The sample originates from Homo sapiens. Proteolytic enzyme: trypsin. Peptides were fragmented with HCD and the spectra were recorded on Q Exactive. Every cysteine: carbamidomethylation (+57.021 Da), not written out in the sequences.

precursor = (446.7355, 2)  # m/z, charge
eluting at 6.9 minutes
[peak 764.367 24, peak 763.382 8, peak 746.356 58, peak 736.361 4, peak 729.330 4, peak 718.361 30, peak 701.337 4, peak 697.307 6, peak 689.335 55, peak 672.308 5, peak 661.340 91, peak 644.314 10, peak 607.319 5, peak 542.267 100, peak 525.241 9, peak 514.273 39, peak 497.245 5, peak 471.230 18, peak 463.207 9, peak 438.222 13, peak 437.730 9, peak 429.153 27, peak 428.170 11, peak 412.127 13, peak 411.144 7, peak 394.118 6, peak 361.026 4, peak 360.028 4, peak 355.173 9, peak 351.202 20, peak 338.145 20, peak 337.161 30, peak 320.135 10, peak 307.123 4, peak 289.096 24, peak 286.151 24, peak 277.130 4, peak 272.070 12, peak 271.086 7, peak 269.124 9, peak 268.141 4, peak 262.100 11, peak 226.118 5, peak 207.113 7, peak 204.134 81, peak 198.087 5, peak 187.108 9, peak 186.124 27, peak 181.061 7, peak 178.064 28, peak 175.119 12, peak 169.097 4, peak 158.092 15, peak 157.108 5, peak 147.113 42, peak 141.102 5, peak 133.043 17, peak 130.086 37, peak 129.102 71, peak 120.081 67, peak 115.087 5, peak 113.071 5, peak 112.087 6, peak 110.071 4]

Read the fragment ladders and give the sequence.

The precursor m/z of 446.7355 at charge 2+ translates to a neutral mass of 891.456 Da.

y ladder, read from the C-terminal end, beginning with water plus a proton (19.018):
y1 147.113: +128.095 = K
y2 204.134: +57.021 = G
y3 351.202: +147.068 = F
y ion 607.319: +256.117 = tentatively Q + Q
y ion 736.361: +129.042 = E
From the final y ion to the whole peptide (MH+): 156.10 = R

Start at 1.007 (a proton) and follow the b series from the N-terminus:
b2 286.151: +285.144 = a mass that would fit E + R, or V + W
b ion 471.230: +185.079 = a mass that would fit A + N, or G + Q
b ion 542.267: +71.037 = A
b ion 689.335: +147.068 = F
b ion 746.356: +57.021 = G
From the end of the b ladder to the whole peptide (MH+, less water): 128.10 = K

Result: RE[185.079]AFGK, incomplete where a mass is shown.

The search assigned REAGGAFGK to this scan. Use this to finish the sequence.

185.079: AGG, 185.080 by calculation
Total: 891.456 Da calculated, 891.456 Da from the precursor.

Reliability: 0.99
Ion assignments:
m/z 147.113: y1
m/z 204.134: y2
m/z 351.202: y3
m/z 607.319: y7
m/z 736.361: y8
m/z 286.151: b2
m/z 471.230: b5
m/z 542.267: b6
m/z 689.335: b7
m/z 746.356: b8
m/z 129.102: y1-H2O
m/z 130.086: y1-NH3
m/z 186.124: y2-H2O
m/z 187.108: y2-NH3
m/z 268.141: b2-H2O
m/z 269.124: b2-NH3
m/z 525.241: b6-NH3
m/z 672.308: b7-NH3
m/z 729.330: b8-NH3
m/z 514.273: a6
m/z 661.340: a7
m/z 718.361: a8
m/z 437.730: parent-H2O^2
m/z 438.222: parent-NH3^2
m/z 112.087: imm. R-NH3
m/z 120.081: imm. F